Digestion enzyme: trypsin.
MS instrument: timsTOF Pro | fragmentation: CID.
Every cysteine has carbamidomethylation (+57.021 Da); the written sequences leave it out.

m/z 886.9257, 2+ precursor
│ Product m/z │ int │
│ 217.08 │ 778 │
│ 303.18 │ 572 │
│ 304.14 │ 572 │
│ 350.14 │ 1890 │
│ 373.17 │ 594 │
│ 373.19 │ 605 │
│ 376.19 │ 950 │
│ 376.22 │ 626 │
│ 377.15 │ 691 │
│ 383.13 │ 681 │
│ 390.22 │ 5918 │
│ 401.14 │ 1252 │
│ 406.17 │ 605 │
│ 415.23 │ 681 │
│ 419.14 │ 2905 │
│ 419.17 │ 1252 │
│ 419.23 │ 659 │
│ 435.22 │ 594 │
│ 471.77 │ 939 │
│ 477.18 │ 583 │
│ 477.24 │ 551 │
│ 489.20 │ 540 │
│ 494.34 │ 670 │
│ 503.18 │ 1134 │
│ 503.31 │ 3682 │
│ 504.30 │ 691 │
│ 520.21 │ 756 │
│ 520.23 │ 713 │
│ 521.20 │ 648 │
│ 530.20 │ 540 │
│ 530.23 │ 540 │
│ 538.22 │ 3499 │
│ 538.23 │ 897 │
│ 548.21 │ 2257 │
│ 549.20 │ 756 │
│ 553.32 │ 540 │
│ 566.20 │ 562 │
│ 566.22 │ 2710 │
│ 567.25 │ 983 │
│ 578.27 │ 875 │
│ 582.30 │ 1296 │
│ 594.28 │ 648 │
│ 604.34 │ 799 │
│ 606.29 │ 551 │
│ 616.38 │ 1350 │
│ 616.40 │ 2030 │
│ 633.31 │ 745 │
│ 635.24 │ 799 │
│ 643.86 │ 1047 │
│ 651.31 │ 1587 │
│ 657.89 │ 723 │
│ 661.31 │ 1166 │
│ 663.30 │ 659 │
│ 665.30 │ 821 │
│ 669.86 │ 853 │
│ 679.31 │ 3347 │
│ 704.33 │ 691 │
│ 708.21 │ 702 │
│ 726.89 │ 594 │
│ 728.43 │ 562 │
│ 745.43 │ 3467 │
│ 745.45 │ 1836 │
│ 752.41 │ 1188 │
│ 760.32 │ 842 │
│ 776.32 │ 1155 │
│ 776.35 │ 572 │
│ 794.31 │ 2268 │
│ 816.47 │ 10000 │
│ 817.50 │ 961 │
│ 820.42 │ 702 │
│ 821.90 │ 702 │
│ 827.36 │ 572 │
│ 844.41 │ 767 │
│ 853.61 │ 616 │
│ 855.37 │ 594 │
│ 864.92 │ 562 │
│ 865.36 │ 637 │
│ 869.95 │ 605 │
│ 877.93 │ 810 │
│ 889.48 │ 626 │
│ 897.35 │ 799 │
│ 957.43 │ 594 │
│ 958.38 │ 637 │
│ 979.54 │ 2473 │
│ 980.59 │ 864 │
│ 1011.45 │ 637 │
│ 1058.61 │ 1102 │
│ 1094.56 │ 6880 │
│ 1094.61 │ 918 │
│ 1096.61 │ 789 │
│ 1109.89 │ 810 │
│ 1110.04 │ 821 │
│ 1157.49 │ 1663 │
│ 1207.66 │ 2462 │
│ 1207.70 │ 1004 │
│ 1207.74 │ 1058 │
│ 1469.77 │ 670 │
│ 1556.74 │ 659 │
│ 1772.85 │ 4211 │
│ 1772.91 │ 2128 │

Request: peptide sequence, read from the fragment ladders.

Charge 2+ and m/z 886.9257 put the neutral mass of the precursor at 1771.837 Da.

y series, C-terminal end first, starting from the mass of water plus a proton (19.018):
y2 303.18: +284.16 = possibly Q + R
y3 390.22: +87.04 = S
y4 503.31: +113.09 = L/I
y5 616.38: +113.07 = L/I
y6 745.43: +129.05 = E
y7 816.47: +71.04 = A
y8 979.54: +163.07 = Y
y9 1094.56: +115.02 = D
y10 1207.66: +113.10 = L/I
y12 1469.77: +262.11 = possibly D + F
How far from the last y ion to MH+? 303.07 = residues left unassigned

Take a proton (1.007) as the start and read the b series from the N-terminus:
b2 217.08: +216.07 = possibly D + T, or E + S
b4 419.14: +202.06 = possibly A + M, or D + S
b5 566.22: +147.08 = F
b6 679.31: +113.09 = L/I
b? 1157.49: +478.18 = residues left unassigned

Across the two ladders, b 217.08 to the complement of y 1469.77: 87.00 = S
Across the two ladders, b 419.14 to the complement of y 1469.77: 115.06 = D

Sequence with mass gaps: (216.07 Da)SDFLDYAELLS(284.16 Da). Leu and Ile weigh the same, so both are written L.

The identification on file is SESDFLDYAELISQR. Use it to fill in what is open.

Gap 216.07 -> SE (216.075)
Gap 284.16 -> QR (284.160)
The peptide's calculated mass is 1771.826 Da.

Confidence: confident, 99%
Fragment annotation: b_2 = 217.08, y_2 = 303.18, int(SDF) = 350.14, y_3-NH3 = 373.19, int(DFL) = 376.19, y_3 = 390.22, b_4 = 419.14, int(YAEL) = 477.24, y_4 = 503.31, a_5 = 538.22, b_5-H2O = 548.21, b_5 = 566.22, y_10++ = 604.34, y_5 = 616.38, a_6 = 651.31, b_6 = 679.31, y_6 = 745.43, b_7-H2O = 776.32, b_7 = 794.31, y_7 = 816.47, p-H2O++ = 877.93, y_8 = 979.54, y_9 = 1094.56, b_10 = 1157.49, y_10 = 1207.66, y_12 = 1469.77, y_13 = 1556.74, p = 1772.85